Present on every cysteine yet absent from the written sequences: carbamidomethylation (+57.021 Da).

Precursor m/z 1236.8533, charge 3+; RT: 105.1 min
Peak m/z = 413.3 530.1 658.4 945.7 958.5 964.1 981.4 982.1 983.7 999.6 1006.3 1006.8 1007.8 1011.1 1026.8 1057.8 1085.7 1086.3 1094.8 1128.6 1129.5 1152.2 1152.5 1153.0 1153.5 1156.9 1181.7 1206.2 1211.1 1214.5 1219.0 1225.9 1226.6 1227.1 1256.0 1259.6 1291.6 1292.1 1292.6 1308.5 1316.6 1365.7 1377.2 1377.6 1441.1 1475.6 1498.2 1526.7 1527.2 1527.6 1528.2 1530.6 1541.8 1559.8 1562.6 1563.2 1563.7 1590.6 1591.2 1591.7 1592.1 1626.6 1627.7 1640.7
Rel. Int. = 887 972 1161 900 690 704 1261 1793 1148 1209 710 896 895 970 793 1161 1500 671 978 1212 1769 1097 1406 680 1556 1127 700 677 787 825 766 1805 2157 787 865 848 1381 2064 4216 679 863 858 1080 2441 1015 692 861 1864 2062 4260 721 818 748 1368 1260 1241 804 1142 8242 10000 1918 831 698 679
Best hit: SDLDVGAGDQGIMFGYASDETENCM[+15.9949]PLTHMMATK
Probability: 25%
Competing matches: SDLDVGAGDQGIMFGYASDETENCMPLTHM[+15.9949]MATK (15%); SDLDVGAGDQGIMFGYASDETENCMPLTHMM[+15.9949]ATK (15%)
Measured neutral mass: 3707.538 Da
Matched peaks (top candidate):
  530.1 b5+
  658.4 b7+
  958.5 b10+
  1006.8 y17++
  1128.6 b12+
  1152.2 y20++
  1225.9 y21++
  1259.6 b13+
  1562.6 y13-NH3+
  1590.6 y29++
  1626.6 b16+
  1627.7 b16+ 13C

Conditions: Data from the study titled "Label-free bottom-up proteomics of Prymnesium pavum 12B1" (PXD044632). Taxon: Prymnesium parvum. Sample details: strain: 12B1; material: lyophilized cell pellet; extract: tryptic peptides (urea/SDS lysate). The peptides come from proteins digested with trypsin. Fragmentation was carried out by CID, with Orbitrap Fusion as the instrument. The fragment scans are low resolution (about ±0.5 m/z).